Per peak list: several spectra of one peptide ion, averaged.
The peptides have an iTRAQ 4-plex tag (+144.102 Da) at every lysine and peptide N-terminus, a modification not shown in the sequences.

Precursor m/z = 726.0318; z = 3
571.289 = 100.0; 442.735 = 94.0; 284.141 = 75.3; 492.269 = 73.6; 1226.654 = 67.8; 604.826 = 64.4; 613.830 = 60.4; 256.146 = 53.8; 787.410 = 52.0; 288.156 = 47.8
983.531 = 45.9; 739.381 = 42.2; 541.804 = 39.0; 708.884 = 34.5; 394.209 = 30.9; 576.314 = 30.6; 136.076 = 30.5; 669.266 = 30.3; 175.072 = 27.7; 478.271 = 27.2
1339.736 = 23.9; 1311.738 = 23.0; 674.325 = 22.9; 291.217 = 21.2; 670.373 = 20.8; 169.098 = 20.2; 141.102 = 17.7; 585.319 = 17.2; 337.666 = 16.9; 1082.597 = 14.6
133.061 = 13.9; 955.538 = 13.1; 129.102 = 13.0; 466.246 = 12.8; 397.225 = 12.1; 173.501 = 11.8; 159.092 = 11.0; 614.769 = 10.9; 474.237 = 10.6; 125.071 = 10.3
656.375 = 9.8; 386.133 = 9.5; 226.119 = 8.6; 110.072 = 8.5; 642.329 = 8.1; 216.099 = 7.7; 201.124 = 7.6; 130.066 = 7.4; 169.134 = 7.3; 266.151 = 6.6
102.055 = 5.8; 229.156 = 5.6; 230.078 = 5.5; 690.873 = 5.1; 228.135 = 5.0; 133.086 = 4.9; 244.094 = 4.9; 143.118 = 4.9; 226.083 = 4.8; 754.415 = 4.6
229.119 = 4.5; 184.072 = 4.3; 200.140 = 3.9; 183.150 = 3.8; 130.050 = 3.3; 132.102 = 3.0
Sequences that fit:
  DREEIPVVSGIPAPWLS[Phospho]S: likely
  DREEIPVVSGIPAPWLSS[Phospho]: long shot
Assigned peaks (best match):
102.055 → E immonium
141.102 → int(PA-CO)
159.092 → W immonium
169.098 → int(PA)
175.072 → y2-H3PO4
256.146 → int(PW-CO)
266.151 → int(PAP)
284.141 → int(PW)
288.156 → y3-H3PO4
337.666 → b4++
386.133 → y3
394.209 → b5++
397.225 → int(PWL)
442.735 → b6++
474.237 → y4-H3PO4
492.269 → b7++
541.804 → b8++
571.289 → y5-H3PO4
576.314 → b9-H2O++
585.319 → b9++
604.826 → b10-H2O++
613.830 → b10++
642.329 → y6-H3PO4
669.266 → y5
670.373 → b11++
674.325 → b4
739.381 → y7-H3PO4
754.415 → b13++
787.410 → b5
955.538 → a7
983.531 → b7
1082.597 → b8
1226.654 → b10
1311.738 → a11
1339.736 → b11

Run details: Organism(s): Plasmodium falciparum. Fragmented by HCD.